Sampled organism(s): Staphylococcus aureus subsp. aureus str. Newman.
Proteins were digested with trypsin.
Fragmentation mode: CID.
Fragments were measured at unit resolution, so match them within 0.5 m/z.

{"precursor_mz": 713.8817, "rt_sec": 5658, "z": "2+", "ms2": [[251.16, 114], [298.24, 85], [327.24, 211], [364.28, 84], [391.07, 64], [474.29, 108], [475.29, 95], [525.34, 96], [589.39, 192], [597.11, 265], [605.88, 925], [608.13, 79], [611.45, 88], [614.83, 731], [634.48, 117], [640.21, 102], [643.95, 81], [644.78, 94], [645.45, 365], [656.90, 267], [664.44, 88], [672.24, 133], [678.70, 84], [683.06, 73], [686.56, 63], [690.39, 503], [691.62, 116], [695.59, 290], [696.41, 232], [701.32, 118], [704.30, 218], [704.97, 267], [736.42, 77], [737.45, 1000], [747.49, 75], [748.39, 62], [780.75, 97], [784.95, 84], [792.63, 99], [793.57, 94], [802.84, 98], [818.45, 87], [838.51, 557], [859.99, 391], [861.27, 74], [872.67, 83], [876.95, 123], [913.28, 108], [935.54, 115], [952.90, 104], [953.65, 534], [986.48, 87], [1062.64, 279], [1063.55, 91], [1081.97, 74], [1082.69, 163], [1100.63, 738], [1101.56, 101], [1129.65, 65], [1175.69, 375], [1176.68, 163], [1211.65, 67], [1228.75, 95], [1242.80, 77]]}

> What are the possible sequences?
VVQFDTPDNILR[Label:13C(6)15N(4)]
Probability correct: 0.99

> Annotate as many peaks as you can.
298.24 y2
327.24 b3
474.29 b4
525.34 y4
589.39 b5
605.88 y10-H2O++
614.83 y10++
664.44 y11++
690.39 b6
704.97 parent-H2O++
737.45 y6
838.51 y7
935.54 y8-H2O
953.65 y8
1100.63 y9
1101.56 y9 iso1
1129.65 b10
1211.65 y10-NH3
1228.75 y10
1242.80 b11

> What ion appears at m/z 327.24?
m/z 327.24: b3, the first 3 residues (VVQ), charge 1+.

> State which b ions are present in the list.
b3, b4, b5, b6, b10 and b11.

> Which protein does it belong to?
Quaternary amine transport ATP-binding protein (opuCA, A0A0H3KAE1), residues 214 to 225.

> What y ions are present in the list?
y2, y4, y6, y7, y8, y9, y10 and y11.